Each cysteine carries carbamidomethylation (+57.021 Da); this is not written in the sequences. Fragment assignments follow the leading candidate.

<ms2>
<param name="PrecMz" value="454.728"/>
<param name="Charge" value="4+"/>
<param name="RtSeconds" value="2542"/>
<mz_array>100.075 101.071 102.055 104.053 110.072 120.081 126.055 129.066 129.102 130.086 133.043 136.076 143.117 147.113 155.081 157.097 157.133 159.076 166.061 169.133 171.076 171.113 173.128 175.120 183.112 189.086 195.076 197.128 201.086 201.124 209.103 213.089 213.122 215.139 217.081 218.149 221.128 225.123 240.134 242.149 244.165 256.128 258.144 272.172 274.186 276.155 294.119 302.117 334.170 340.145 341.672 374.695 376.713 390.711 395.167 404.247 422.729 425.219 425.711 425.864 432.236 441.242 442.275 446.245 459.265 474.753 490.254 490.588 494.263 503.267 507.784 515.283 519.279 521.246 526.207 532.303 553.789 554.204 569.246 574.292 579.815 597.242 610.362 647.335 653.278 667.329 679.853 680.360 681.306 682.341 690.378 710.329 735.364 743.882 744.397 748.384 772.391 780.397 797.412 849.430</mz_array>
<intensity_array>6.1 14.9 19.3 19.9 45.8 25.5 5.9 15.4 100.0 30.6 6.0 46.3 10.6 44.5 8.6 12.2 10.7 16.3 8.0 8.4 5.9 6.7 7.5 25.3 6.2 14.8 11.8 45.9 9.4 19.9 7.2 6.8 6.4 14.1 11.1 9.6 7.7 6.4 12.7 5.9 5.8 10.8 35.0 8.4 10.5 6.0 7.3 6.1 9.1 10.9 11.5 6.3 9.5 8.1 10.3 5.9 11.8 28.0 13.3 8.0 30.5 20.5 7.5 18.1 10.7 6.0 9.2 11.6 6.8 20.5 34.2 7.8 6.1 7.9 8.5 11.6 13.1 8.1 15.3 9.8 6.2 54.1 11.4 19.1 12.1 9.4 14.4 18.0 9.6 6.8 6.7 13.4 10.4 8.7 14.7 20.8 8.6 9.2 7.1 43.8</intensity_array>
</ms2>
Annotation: 147.113: y1, 276.155: y2, 404.247: y3, 647.335: y5, 748.384: y6, 374.695: y6^2, 849.430: y7, 425.219: y7^2, 474.753: y8^2, 503.267: y9^2, 553.789: y10^2, 340.145: b3, 526.207: b5, 597.242: b6, 710.329: b7, 129.102: y1-H2O, 130.086: y1-NH3, 258.144: y2-H2O, 515.283: y4-NH3, 494.263: y9-H2O^2, 569.246: a6, 242.149: int(GAL), 395.167: int(AHEG), 101.071: Imm-Q, 102.055: Imm-E, 104.053: Imm-M, 110.072: Imm-H
Best hit: MAHEGALTGVTTDQKEK 99%
PTMs: none
Chemical formula: C75H126N22O28S
Explained intensity: 41%
Bonds covered: 12 of 16
Taxon: Mus musculus
Measured neutral mass: 1814.883 Da

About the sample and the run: Material from Mus musculus was analysed. The sample: genotype: wild type; material: skeletal muscle; extract: integral membrane fraction (carbonate-extracted); time: adult. The proteins had been digested by trypsin.